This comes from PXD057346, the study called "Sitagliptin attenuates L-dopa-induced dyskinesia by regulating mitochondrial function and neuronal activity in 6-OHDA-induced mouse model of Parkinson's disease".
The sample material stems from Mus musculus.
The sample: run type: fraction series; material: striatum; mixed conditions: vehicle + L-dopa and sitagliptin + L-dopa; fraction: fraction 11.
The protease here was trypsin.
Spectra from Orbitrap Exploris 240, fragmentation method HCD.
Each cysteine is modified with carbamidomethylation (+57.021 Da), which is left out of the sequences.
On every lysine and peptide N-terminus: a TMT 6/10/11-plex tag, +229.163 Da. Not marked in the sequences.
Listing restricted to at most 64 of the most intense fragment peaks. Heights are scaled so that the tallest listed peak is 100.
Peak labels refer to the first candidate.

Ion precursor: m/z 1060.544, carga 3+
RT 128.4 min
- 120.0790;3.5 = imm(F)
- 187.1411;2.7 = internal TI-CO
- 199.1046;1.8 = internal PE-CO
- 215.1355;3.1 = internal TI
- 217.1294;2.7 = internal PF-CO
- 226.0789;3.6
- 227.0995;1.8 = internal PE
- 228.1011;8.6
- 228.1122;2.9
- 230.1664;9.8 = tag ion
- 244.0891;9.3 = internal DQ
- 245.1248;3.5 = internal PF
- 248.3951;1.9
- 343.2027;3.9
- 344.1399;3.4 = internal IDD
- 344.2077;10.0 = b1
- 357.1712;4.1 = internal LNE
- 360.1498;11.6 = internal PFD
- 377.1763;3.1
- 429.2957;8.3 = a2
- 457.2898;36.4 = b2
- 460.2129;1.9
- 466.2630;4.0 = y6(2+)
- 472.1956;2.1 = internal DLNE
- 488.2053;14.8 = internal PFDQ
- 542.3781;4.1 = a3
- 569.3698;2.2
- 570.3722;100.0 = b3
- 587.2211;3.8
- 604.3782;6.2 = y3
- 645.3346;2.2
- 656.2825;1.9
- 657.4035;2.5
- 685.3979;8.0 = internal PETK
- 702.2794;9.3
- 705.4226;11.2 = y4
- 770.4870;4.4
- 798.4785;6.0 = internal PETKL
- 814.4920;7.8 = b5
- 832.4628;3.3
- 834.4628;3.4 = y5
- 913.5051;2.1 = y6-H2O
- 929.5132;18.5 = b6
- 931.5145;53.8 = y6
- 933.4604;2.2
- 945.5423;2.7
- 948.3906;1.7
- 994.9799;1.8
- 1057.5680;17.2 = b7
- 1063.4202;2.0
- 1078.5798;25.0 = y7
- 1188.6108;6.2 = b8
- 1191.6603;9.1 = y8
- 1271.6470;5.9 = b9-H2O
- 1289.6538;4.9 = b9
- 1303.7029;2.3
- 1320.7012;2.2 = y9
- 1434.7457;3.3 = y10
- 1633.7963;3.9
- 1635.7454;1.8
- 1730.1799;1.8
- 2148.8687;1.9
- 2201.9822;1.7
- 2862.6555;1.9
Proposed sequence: NIIPFDQMTIDDLNEIFPETKLD
Estimated probability: 0.99
Chemical formula: C138[13C]8H229N29[15N]2O45S | Explained intensity: 84% | Backbone bonds with an ion: 16 of 22 | Protein: ATP synthase peripheral stalk subunit d, mitochondrial (Atp5pd, Q9DCX2) | Protein positions: 124-146 | Neutral mass: 3178.610 Da | Cleavage: one end was not made by the enzyme